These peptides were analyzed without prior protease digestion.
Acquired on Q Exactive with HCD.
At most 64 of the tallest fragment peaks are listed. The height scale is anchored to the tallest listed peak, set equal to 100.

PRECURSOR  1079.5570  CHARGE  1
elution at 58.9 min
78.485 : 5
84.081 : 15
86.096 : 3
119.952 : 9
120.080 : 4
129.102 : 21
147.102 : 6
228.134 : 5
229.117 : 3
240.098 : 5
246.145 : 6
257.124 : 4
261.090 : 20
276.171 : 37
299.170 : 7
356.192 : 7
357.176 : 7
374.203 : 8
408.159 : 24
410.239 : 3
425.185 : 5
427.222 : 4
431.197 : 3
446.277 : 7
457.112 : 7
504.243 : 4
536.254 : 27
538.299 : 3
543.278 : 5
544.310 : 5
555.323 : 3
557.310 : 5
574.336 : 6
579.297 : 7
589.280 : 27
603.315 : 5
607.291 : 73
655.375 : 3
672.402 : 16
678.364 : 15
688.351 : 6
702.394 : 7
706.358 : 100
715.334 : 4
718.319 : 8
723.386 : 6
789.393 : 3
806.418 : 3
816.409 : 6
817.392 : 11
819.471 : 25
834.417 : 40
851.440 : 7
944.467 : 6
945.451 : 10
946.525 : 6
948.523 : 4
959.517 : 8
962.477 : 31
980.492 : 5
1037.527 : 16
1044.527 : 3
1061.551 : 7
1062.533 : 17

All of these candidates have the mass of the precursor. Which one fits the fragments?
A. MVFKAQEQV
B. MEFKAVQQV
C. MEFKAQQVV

B, that is, MEFKAVQQV. b and y ions with a match: 4 for A, 13 for B and 9 for C.

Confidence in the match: almost certain
Peak identities: [(84.081, "imm K-NH3"), (120.080, "imm F"), (228.134, "y(2)-H2O"), (246.145, "y(2)"), (257.124, "internal-QQ"), (261.090, "b(2)"), (276.171, "internal-FK"), (299.170, "internal-AVQ"), (356.192, "y(3)-H2O"), (374.203, "y(3)"), (408.159, "b(3)"), (446.277, "internal-FKAV"), (536.254, "b(4)"), (544.310, "y(5)"), (579.297, "a(5)"), (589.280, "b(5)-H2O"), (607.291, "b(5)"), (655.375, "y(6)-NH3"), (672.402, "y(6)"), (678.364, "a(6)"), (688.351, "b(6)-H2O"), (706.358, "b(6)"), (806.418, "a(7)"), (816.409, "b(7)-H2O"), (817.392, "b(7)-NH3"), (819.471, "y(7)"), (834.417, "b(7)"), (944.467, "b(8)-H2O"), (945.451, "b(8)-NH3"), (948.523, "y(8)"), (962.477, "b(8)"), (1061.551, "parent-H2O"), (1062.533, "parent-NH3")]